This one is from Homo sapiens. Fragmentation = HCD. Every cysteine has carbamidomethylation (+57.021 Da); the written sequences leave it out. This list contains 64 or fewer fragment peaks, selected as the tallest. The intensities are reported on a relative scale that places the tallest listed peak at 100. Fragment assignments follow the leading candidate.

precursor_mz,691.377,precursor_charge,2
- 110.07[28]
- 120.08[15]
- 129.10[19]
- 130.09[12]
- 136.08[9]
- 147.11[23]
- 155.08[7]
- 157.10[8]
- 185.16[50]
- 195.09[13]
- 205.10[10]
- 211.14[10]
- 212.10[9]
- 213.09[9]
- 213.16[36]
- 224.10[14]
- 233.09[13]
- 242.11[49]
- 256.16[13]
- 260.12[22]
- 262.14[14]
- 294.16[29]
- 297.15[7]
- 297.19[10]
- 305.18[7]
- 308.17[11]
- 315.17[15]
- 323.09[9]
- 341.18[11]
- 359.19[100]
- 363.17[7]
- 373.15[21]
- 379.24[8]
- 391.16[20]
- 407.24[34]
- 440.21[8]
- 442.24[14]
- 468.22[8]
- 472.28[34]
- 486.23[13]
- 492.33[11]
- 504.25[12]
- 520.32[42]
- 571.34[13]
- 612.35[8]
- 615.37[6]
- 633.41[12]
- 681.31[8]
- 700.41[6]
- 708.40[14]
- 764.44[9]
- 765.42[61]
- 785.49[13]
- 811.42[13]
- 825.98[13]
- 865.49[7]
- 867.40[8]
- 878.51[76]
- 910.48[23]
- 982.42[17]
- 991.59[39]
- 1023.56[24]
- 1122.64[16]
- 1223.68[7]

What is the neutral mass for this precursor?
1380.739 Da, obtained as 2 × (m/z − 1.00728).

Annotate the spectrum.
147.11 = y1, 262.14 = y2, 359.19 = y3, 472.28 = y4, 571.34 = y5, 708.40 = y6, 765.42 = y7, 878.51 = y8, 991.59 = y9, 1122.64 = y10, 1223.68 = y11, 612.35 = y11²⁺, 260.12 = b3, 391.16 = b4, 504.25 = b5, 811.42 = b8, 910.48 = b9, 1023.56 = b10, 129.10 = y1-H2O, 130.09 = y1-NH3, 341.18 = y3-H2O, 242.11 = b3-H2O, 373.15 = b4-H2O, 486.23 = b5-H2O, 363.17 = a4, 185.16 = internal VL-CO, 195.09 = internal GH, 205.10 = internal TM-CO, 211.14 = internal LP, 213.09 = internal PD, 213.16 = internal VL, 233.09 = internal TM, 294.16 = internal GHV, 308.17 = internal IGH, 407.24 = internal IGHV, 110.07 = Imm-H

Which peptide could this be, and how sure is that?
GTTMIIGHVLPDK
Match confidence: almost certain

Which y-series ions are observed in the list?
y1, y2, y3, y4, y5, y6, y7, y8, y9, y10 and y11.

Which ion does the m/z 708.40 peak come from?
m/z 708.40 corresponds to y6, i.e. the last 6 residues (HVLPDK), charge 1+.